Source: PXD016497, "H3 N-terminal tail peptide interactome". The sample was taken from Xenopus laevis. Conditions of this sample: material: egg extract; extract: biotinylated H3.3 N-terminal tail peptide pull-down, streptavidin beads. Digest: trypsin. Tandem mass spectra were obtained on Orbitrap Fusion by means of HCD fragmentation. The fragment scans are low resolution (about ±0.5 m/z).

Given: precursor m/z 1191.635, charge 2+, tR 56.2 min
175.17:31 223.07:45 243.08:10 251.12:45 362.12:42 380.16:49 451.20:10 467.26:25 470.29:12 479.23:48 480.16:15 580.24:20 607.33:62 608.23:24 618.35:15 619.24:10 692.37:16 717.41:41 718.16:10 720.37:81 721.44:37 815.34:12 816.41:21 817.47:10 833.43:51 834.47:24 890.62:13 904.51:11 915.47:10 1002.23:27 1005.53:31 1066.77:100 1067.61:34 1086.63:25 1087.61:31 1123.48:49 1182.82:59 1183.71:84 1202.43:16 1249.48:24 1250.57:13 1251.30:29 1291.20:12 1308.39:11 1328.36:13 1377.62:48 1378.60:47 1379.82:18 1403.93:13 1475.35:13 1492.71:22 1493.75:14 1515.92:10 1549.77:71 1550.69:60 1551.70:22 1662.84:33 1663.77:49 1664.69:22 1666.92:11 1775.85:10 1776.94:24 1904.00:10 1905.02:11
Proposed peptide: HIEVQILGDKYGNVVHLYER, 0.99
Modifications: none
Explained intensity: 74%
Order not fixed by the main ion series: G12-N13, Y18-E19
Fragment matches: y1 = 175.17; a2 = 223.07; b2 = 251.12; b3-H2O = 362.12; b3 = 380.16; a4 = 451.20; y3 = 467.26; b4 = 479.23; b4 13C = 480.16; y4 = 580.24; b5 = 607.33; b5 13C = 608.23; a6 = 692.37; y5 = 717.41; b6 = 720.37; b6 13C = 721.44; b7-H2O = 815.34; y6 or b7-NH3 = 816.41; b7 = 833.43; b7 13C = 834.47; b8 = 890.62; y7 = 915.47; y17++ = 1002.23; b9 = 1005.53; y18++ = 1066.77; y9 = 1086.63; y19++ = 1123.48; precursor-H2O++ = 1182.82; y10 = 1249.48; y10 13C = 1250.57; y11 = 1377.62; y11 13C = 1378.60; y12 = 1492.71; y12 13C = 1493.75; y13 = 1549.77; y13 13C = 1550.69; y14 = 1662.84; y15 = 1775.85; y16 = 1904.00; y16 13C = 1905.02